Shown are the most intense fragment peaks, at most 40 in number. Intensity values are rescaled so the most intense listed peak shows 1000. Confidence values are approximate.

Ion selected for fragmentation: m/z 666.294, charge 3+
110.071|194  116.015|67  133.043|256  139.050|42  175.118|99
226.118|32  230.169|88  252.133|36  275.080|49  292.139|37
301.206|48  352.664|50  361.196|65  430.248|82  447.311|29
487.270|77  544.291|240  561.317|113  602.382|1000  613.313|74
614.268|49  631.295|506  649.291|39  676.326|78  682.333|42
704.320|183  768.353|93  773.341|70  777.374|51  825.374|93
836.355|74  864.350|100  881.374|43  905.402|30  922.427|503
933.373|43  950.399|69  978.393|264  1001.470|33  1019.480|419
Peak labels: 631.295 -> y5+ | 922.427 -> y8+ | 1019.480 -> y9+ | 978.393 -> b7+ | 133.043 -> immonium C(cam) | 544.291 -> b4+ | 110.071 -> immonium H | 704.320 -> b5+ | 864.350 -> b6+ | 175.118 -> y1+ | 768.353 -> y6+ | 825.374 -> y7+ | 230.169 -> cleaved tag | 430.248 -> b2+ | 676.326 -> a5+ | 487.270 -> b3+ | 836.355 -> a6+ | 950.399 -> a7+ | 275.080 -> int(C[+57.0215]N) | 614.268 -> y5-NH3+ | 301.206 -> b1+ | 292.139 -> int(PGH) | 252.133 -> int(PPG) | 226.118 -> int(PQ) | 905.402 -> y8-NH3+
Best candidate: [+229.1629]-AEGGC[+57.0215]C[+57.0215]NPPGHPQAC[+57.0215]R (firm)
PTMs: a TMT 6/10/11-plex tag on the N-terminus, carbamidomethylation on C5, carbamidomethylation on C6 and carbamidomethylation on C15
Intensity explained: 68%
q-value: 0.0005
Species: Nematostella vectensis
Observed mass: 1995.860 Da
Order not shown by the fragments: P12-C15

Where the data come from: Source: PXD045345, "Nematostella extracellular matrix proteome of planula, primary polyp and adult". This sample is of Nematostella vectensis origin. The sample: material: decellularized mesoglea (extracellular matrix). Proteins were subjected to digestion with trypsin. Instrument for these spectra: Q Exactive.